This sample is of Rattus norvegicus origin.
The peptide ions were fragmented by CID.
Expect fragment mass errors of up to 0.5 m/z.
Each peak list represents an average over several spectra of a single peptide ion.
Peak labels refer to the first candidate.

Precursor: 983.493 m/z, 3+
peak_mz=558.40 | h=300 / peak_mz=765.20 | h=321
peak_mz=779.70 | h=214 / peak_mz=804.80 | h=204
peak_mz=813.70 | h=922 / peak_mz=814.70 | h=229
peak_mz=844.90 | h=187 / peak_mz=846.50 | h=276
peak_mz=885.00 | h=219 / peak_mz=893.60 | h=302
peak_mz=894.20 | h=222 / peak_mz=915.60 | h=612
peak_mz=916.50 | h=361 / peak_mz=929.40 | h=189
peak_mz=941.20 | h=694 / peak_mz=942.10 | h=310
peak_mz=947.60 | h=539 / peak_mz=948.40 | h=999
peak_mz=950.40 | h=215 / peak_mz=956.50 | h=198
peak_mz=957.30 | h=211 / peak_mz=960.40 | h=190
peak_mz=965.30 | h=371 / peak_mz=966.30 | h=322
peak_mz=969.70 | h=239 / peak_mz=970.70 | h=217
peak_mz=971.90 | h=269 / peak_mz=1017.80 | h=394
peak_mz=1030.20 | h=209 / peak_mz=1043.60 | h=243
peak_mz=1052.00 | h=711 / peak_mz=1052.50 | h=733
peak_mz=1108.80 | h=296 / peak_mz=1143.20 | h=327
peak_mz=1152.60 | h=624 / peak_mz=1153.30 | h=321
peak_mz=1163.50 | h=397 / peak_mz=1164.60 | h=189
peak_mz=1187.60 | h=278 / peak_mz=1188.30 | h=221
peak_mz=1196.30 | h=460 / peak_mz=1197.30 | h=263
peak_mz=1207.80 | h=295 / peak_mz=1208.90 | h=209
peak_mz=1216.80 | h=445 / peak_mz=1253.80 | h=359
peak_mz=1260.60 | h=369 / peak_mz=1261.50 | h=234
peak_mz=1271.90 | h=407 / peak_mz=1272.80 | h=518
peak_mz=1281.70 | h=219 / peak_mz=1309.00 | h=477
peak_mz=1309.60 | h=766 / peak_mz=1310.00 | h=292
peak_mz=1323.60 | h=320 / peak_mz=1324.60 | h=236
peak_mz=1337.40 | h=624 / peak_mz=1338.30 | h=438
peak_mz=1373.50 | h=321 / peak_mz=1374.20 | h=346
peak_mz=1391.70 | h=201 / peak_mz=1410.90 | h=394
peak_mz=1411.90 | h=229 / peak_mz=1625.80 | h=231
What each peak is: 558.40 = y5 | 915.60 = y8 | 1260.60 = y11 | 1391.70 = y12 | 765.20 = y13²⁺ | 1625.80 = y14 | 813.70 = y14²⁺ | 893.60 = y15²⁺ | 950.40 = y16²⁺ | 1052.50 = y18²⁺ | 1108.80 = y19²⁺ | 1216.80 = y21²⁺ | 1337.40 = y23²⁺ | 1410.90 = y24²⁺ | 846.50 = b7 | 1163.50 = b10 | 1323.60 = b11 | 779.70 = b13²⁺ | 844.90 = b14²⁺ | 960.40 = b16²⁺ | 1017.80 = b17²⁺ | 1196.30 = b20²⁺ | 1309.60 = b22²⁺ | 1373.50 = b23²⁺ | 916.50 = y8 13C | 1164.60 = b10 13C | 1261.50 = y11 13C | 1324.60 = b11 13C
Possible sequences: {"KFIQESIFGLC(cam)PHMTEDNKDLIQGK": "near certain, 99%"}
Mods: carbamidomethylation on C11
Molecular formula: C130H206N34O40S2
Bonds covered: 16 of 24
Protein: Protein disulfide-isomerase A3 (Pdia3, P11598)
Protein positions: 234-258